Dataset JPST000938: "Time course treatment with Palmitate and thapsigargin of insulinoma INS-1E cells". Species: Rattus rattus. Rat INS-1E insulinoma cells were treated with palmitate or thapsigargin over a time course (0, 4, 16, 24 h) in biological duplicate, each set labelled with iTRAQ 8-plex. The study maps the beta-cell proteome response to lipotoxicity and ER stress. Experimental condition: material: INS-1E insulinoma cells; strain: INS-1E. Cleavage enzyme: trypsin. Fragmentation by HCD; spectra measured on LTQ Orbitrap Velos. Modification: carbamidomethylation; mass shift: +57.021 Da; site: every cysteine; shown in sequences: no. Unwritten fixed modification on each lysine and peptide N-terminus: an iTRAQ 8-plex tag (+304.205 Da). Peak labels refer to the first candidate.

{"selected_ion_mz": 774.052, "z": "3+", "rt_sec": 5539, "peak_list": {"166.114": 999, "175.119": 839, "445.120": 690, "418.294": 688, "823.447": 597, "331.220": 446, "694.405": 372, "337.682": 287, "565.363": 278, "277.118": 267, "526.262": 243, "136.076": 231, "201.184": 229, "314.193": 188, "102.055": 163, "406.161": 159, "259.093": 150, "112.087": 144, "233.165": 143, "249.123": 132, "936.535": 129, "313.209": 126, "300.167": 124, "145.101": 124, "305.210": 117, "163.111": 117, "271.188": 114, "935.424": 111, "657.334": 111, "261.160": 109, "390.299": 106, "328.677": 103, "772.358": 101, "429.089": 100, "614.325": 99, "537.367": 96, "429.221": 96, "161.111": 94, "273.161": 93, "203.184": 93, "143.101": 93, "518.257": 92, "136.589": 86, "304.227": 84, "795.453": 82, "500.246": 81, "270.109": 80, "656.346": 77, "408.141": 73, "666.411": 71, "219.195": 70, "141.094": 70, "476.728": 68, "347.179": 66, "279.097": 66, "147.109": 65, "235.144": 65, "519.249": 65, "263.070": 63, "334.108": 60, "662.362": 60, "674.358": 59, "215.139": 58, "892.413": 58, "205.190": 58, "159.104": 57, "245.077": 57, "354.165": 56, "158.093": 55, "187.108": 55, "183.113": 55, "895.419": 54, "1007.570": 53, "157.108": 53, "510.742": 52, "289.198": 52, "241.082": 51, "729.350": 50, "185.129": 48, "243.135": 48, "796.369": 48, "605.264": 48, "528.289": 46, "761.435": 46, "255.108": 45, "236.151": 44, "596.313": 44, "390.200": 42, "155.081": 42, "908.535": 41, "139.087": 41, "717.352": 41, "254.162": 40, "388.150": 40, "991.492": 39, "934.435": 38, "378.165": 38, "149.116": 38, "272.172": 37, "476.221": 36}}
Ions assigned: 166.114 y2^2 | 175.119 y1 | 418.294 b1 | 823.447 b4 | 331.220 y2 | 694.405 b3 | 337.682 y5^2 | 565.363 b2 | 277.118 internal FE | 526.262 y8^2 | 136.076 immonium Y | 314.193 y2-NH3 | 102.055 immonium E | 406.161 internal FEE | 259.093 internal EE | 112.087 immonium R-NH3 | 249.123 internal FE-CO | 936.535 b5 | 313.209 y2-H2O | 305.210 intact tag | 935.424 y7-NH3 | 657.334 y5-NH3 | 390.299 a1 | 328.677 y5-H2O^2 | 772.358 y6-NH3 | 537.367 a2 | 429.221 y3-NH3 | 273.161 y4^2 | 795.453 a4 | 500.246 internal EVDR | 656.346 y5-H2O | 408.141 internal YDE | 666.411 a3 | 476.728 y7^2 | 279.097 internal YD | 519.249 internal FEEL | 263.070 internal M(+15.99)D | 334.108 internal AM(+15.99)D | 674.358 y5 | 215.139 internal EL-CO | 245.077 internal DE | 158.093 y1-NH3 | 1007.570 b6 | 157.108 y1-H2O | 241.082 internal EE-H2O | 185.129 internal LA | 243.135 internal EL | 528.289 y4-NH3 | 908.535 a5 | 388.150 internal FEE-H2O | 934.435 y7-H2O | 378.165 internal DVY
Peptide call: LFEELAM(+15.99)DVYDEVDRR (confidence 0.99)
Formula: C94[13C]7H158N25[15N]O34S | Matched intensity: 68% | Backbone bonds with an ion: 12 of 15 | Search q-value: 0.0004